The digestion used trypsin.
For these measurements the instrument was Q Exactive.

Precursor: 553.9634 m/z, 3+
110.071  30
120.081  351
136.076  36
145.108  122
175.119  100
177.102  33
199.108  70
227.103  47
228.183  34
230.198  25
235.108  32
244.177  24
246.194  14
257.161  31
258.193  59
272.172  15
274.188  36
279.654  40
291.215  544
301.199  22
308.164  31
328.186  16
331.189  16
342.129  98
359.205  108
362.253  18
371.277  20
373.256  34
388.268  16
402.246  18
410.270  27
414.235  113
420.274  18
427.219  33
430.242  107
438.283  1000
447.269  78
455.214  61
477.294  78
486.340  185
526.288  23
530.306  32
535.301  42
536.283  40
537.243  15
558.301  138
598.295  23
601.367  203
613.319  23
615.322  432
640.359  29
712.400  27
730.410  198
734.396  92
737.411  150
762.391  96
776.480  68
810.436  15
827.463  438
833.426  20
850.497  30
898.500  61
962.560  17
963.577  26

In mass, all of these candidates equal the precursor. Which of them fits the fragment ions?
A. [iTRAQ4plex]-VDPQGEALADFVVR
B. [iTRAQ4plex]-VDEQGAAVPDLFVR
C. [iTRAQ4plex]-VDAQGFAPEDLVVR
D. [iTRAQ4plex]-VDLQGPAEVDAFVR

[iTRAQ4plex]-VDAQGFAPEDLVVR, labeled C. Ion types: b and y; matched: 5 for A, 4 for B, 16 for C and 4 for D.

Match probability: 99%
Ion assignments: {"120.08": "F immonium", "145.11": "intact tag", "175.12": "y1", "199.11": "internal PE-CO", "227.10": "internal PE", "244.18": "b1", "257.16": "y2-NH3", "274.19": "y2", "328.19": "internal DLV", "342.13": "internal PED", "359.21": "b2", "373.26": "y3", "402.25": "a3", "414.24": "y7(2+)", "430.24": "b3", "455.21": "internal PEDL", "486.34": "y4", "530.31": "a4", "558.30": "b4", "598.30": "b5-NH3", "601.37": "y5", "615.32": "b5", "712.40": "y6-H2O", "730.41": "y6", "734.40": "a6", "762.39": "b6", "810.44": "y7-NH3", "827.46": "y7", "833.43": "b7", "898.50": "y8"}